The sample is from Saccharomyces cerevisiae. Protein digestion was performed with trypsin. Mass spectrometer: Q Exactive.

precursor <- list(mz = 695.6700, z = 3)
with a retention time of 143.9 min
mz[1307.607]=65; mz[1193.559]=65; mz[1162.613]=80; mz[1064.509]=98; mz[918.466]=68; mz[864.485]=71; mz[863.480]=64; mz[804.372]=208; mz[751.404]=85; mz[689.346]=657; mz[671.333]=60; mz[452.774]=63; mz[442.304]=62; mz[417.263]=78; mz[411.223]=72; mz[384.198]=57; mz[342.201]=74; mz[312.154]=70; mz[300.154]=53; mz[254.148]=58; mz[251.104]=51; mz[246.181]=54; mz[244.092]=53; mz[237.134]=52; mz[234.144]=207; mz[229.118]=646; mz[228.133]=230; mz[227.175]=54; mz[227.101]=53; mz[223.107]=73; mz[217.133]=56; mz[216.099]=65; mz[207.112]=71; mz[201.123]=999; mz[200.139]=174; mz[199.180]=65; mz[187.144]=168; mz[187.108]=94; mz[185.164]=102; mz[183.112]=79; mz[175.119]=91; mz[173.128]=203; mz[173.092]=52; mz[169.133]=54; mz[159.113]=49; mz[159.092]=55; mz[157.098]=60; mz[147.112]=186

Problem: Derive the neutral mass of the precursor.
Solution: 2083.988 Da [(m/z − 1.00728) × 3].

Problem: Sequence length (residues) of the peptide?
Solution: 18 residues long.

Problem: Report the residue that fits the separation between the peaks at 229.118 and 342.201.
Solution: Peak-to-peak difference 113.083; matches leucine or isoleucine (L/I), residue mass 113.084.

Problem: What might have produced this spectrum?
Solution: DLLSVSYNEFIDPKDDSK
Reliability: firm, 99%

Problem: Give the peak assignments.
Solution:
m/z 147.112: y1
m/z 234.144: y2
m/z 689.346: y6
m/z 804.372: y7
m/z 1193.559: y10
m/z 1307.607: y11
m/z 229.118: b2
m/z 342.201: b3
m/z 671.333: y6-H2O
m/z 411.223: b4-H2O
m/z 201.123: a2
m/z 159.113: int SV-CO
m/z 187.108: int SV
m/z 199.180: int LL-CO
m/z 223.107: int SY-CO
m/z 227.175: int LL
m/z 244.092: int NE
m/z 251.104: int SY

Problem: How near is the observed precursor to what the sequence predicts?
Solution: Referenced to the computed m/z of 695.6723, the error is -3.3 ppm.

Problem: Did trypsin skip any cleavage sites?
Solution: 1 (after K14).

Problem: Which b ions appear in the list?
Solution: b2 and b3.

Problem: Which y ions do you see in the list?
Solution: y1, y2, y6, y7, y10 and y11.